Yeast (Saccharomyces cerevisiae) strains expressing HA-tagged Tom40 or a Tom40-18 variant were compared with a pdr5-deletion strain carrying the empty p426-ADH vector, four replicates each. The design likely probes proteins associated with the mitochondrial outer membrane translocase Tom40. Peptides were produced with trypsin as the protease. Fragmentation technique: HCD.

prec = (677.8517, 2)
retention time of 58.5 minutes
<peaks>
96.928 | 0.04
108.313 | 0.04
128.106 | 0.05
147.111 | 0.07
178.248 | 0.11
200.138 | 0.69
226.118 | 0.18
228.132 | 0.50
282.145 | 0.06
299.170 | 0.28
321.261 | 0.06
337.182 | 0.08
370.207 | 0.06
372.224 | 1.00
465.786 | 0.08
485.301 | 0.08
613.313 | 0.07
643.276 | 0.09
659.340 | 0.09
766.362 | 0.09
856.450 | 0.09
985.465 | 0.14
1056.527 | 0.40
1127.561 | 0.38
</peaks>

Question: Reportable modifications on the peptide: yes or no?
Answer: None.

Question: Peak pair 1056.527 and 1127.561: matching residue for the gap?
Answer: gap=71.034; residue=alanine (A); residue mass=71.037

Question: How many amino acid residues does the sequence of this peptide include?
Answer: The peptide is 12 residues long.

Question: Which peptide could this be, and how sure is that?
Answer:
  NLAAENQEIPQK (secure)

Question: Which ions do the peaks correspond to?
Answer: 147.111 y1, 372.224 y3, 485.301 y4, 856.450 y7, 1056.527 y9, 1127.561 y10, 228.132 b2, 299.170 b3, 370.207 b4, 282.145 b3-NH3, 200.138 a2, 226.118 int PQ

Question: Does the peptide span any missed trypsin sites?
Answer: Zero.